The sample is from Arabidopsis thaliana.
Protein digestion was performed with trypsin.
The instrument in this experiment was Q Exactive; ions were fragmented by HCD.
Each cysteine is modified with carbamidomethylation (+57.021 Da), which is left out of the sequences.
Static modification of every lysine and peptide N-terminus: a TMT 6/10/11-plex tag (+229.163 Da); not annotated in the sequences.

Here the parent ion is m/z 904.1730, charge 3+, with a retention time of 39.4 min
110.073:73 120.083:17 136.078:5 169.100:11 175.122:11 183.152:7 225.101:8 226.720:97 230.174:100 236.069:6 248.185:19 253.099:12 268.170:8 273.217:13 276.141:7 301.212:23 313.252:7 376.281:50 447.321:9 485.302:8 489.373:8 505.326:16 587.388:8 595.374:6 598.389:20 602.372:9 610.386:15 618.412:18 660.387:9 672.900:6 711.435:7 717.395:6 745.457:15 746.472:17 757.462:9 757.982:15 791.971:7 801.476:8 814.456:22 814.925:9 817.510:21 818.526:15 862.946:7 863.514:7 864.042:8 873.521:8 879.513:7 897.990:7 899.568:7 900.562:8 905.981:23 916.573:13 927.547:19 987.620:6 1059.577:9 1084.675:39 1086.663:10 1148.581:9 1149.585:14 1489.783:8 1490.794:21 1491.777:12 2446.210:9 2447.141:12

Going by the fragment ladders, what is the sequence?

The precursor ion at m/z 904.1730 carries charge 3+, so its neutral mass is 2709.497 Da.

y ladder from the C-terminus, baseline water + proton = 19.018:
y1 376.281: +357.263 = K(+229.16)
y2 505.326: +129.045 = E
y3 618.412: +113.086 = L/I
y4 746.472: +128.060 = Q
y5 817.510: +71.038 = A
y6 916.573: +99.063 = V
y7 987.620: +71.047 = A
y8 1084.675: +97.055 = P
Step from the final y ion to the whole peptide (MH+): 1625.83 = an open gap

With a proton (1.007) as the starting point, the b ladder from the N-terminus reads:
b1 301.212: +300.205 = A with the terminal +229.16
b3 485.302: +184.090 = a gap that could be P + S
b4 598.389: +113.087 = L/I
b5 745.457: +147.068 = F
b6 873.521: +128.064 = Q
b8 1148.581: +275.060 = a gap that could be C(+57.02) + D
b(n) 1489.783: +341.202 = an open gap

Across the two ladders, b 1489.783 to the complement of y 1084.675: 137.05 = H

Together the steps give A<184.090>LFQ<275.060><341.202>HPAVAQLEK, with each open stretch written as its mass. Leu and Ile weigh the same, so both are written L.

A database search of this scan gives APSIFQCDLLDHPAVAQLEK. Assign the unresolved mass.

- PS: calculated 184.085, observed 184.090
- C[Carbamidomethyl]D: calculated 275.058, observed 275.060
- LLD: calculated 341.195, observed 341.202
The peptide's calculated mass is 2709.457 Da.

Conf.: 99%
Assignments:
m/z 376.281: y1
m/z 505.326: y2
m/z 618.412: y3
m/z 746.472: y4
m/z 817.510: y5
m/z 916.573: y6
m/z 987.620: y7
m/z 1084.675: y8
m/z 301.212: b1
m/z 485.302: b3
m/z 598.389: b4
m/z 745.457: b5
m/z 873.521: b6
m/z 1148.581: b8
m/z 1489.783: b11
m/z 602.372: y9-H2O++
m/z 273.217: a1
m/z 268.170: internal-PAV
m/z 110.073: imm. H
m/z 120.083: imm. F
m/z 230.174: intact tag
m/z 818.526: y5 13C
Likely interfering peptide: LTESPGLINSSPYEDGWM[Oxidation]IK (3+, m/z 904.49): y2 489.373, b4 660.387, b6 814.456, y5 879.513, b7 927.547